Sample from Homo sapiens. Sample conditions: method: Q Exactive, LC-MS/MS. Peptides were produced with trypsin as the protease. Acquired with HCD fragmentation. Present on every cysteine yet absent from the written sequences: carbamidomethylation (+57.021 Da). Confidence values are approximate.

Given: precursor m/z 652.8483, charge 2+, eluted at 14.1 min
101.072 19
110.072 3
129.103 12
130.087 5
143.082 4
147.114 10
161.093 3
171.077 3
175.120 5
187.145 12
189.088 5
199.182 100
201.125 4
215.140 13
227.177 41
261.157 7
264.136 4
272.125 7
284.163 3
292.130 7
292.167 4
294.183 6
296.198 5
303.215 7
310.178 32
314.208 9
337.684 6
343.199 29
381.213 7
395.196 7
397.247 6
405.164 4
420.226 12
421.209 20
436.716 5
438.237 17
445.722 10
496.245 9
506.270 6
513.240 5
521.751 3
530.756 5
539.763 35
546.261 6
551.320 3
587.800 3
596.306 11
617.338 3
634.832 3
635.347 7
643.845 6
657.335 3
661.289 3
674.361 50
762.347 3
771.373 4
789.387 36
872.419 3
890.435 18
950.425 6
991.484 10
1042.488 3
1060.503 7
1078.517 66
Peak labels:
y1 +K	147.114
y2 +R	303.215
y5 +GQE	617.338
y6 +G	674.361
y6^2+	337.684
y7 +N(deam)	789.387
y7^2+	395.196
y8 +T	890.435
y8^2+	445.722
y9 +T	991.484
y9^2+	496.245
y10 +S	1078.517
y10^2+	539.763
y11^2+ +I	596.306
b2 +II	227.177
b3 +S	314.208
y1-H2O	129.103
y1-NH3	130.087
y6-NH3	657.335
y7-H2O	771.373
y8-H2O	872.419
y8-H2O^2+	436.716
y10-H2O	1060.503
y10-H2O^2+	530.756
b3-H2O	296.198
b4-H2O	397.247
a2	199.182
prec-H2O^2+	643.845
internal ST-CO	161.093
internal ST-H2O	171.077
internal ST	189.088
internal IS	201.125
internal STTN(deam)	405.164
imm Q	101.072
Rank 1: IISTTN(deam)GGQERK (99%)
Modifications: deamidation on N6 | Precursor error: +6.8 ppm | From protein: Amine oxidase [flavin-containing] B (MAOB, P27338) | Protein positions: 198-209 | Neutral mass: 1303.682 Da | Order taken from the database: G8-E10